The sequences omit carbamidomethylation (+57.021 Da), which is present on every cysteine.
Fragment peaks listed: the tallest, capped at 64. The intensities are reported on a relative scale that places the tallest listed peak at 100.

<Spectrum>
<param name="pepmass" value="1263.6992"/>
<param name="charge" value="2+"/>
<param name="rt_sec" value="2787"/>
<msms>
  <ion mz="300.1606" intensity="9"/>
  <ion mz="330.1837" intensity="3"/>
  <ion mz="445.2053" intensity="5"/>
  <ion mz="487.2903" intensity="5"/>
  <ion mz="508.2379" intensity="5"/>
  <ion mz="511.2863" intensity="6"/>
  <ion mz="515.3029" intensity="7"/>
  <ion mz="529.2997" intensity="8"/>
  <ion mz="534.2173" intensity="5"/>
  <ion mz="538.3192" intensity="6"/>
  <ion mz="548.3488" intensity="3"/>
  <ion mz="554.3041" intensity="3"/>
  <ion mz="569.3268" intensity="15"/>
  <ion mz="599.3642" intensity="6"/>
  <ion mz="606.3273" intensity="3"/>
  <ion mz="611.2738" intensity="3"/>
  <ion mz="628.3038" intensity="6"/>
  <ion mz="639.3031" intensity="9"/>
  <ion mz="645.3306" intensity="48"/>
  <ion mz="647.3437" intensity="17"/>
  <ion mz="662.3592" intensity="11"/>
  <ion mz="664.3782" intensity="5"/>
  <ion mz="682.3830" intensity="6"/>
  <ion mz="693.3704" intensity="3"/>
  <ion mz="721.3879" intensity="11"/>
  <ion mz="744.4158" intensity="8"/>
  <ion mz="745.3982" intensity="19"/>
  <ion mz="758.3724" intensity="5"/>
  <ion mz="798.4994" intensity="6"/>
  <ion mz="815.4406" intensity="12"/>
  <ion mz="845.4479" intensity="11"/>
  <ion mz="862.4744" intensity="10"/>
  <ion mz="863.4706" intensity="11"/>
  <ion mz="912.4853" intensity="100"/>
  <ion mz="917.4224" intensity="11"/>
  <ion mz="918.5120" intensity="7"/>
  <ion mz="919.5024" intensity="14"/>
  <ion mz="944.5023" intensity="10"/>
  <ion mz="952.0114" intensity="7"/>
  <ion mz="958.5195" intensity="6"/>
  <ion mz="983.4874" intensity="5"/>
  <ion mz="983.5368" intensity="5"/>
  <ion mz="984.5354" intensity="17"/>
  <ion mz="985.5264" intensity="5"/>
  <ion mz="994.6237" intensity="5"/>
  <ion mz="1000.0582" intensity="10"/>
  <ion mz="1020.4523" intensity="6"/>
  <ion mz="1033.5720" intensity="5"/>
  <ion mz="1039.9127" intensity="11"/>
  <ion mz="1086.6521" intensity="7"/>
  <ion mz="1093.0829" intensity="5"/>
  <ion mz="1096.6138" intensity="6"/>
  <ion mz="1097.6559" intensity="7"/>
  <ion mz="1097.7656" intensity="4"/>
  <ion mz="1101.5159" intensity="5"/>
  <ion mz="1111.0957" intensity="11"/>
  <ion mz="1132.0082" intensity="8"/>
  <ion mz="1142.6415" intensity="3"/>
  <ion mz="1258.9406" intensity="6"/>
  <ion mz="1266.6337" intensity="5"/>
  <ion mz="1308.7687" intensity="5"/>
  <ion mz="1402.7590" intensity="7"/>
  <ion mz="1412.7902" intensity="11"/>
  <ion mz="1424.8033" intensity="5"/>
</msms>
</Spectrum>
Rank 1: SSLGLAYGLGLADLVLAPAVPSNTAR - 90%
Mods: none | Precursor error: -0.6 ppm | Bond coverage: 9 of 25 | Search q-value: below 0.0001 | Measured neutral mass: 2525.384 Da | Stretches of unproven order: S1-A6, Y7-L9, L11-D13, L14-V15, A19-V20, P21-R26
Peaks accounted for:
y3-17: 330.1837
b6-18: 511.2863
b6: 529.2997
y6-17: 628.3038
y6: 645.3306
y8: 815.4406
b9: 862.4744
y9: 912.4853
b10: 919.5024
y10: 983.5368
y11: 1096.6138
y13: 1308.7687
b15-18: 1412.7902

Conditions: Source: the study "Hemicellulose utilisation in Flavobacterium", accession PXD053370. Material from Flavobacterium sp. F52 was analysed. Sample details: strain: DSM2064 (UW101); material: whole cells; medium: minimal A medium with xyloglucan. Digested with trypsin. For these measurements the instrument was Orbitrap Fusion.